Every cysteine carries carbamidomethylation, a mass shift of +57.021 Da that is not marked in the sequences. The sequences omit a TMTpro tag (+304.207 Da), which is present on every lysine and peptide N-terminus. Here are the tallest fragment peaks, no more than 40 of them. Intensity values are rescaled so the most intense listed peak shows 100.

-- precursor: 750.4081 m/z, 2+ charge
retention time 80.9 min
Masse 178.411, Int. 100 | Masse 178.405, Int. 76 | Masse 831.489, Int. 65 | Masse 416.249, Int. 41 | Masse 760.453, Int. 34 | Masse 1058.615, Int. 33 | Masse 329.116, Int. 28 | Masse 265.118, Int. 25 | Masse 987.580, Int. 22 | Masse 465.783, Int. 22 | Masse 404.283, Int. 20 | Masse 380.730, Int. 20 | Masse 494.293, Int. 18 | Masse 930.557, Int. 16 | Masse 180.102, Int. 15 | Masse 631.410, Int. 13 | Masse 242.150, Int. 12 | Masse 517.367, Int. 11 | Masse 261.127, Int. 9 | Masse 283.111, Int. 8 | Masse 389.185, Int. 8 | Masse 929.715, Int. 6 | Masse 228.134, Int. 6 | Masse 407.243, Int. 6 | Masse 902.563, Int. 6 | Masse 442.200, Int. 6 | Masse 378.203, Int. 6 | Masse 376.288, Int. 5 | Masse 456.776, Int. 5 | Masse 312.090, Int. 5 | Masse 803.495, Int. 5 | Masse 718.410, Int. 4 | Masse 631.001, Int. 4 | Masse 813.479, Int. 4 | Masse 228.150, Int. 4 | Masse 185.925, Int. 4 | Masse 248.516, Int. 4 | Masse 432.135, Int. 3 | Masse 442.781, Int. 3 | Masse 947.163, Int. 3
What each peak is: y2 +M(ox)Y = 329.116, y3 +L = 442.200, b1 +V = 404.283, b2 +L = 517.367, b3 +N = 631.410, b4 +E = 760.453, b5 +A = 831.489, b6 +V = 930.557, b7 +G = 987.580, b8 +A = 1058.615, y2-CH4SO = 265.118, y3-CH4SO = 378.203, b5-H2O = 813.479, a1 = 376.288, a5 = 803.495, a6 = 902.563, precursor-CH4SO²⁺ = 718.410, internal AVG = 228.134, internal GAL = 242.150, internal GALM(ox) = 389.185
Interpretation: VLNEAVGALM(ox)Y [99%]
PTMs: oxidation on M10
Chemical formula: C61[13C]7H111N13[15N]2O20S
Monoisotopic mass: 1498.8026 Da
Precursor mass error: -0.6 ppm
Bond coverage: 9 of 10
From protein: C-terminal-binding protein 1 (CTBP1, Q13363)
Protein positions: 66-76
Termini: one end was not made by the enzyme

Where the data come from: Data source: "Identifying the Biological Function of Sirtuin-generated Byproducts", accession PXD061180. The sample was sourced from Homo sapiens. Recorded for this sample: strain: HCT116; material: cell lysate; extract: soluble fraction after 48-58 °C heat gradient; multiplexed treatments: water control, O-acetyl-ADP-ribose, ADP-ribose, nicotinamide, NAD, AMP (1 mM each). Protease: trypsin. Fragmentation by HCD; spectra measured on Orbitrap Fusion Lumos.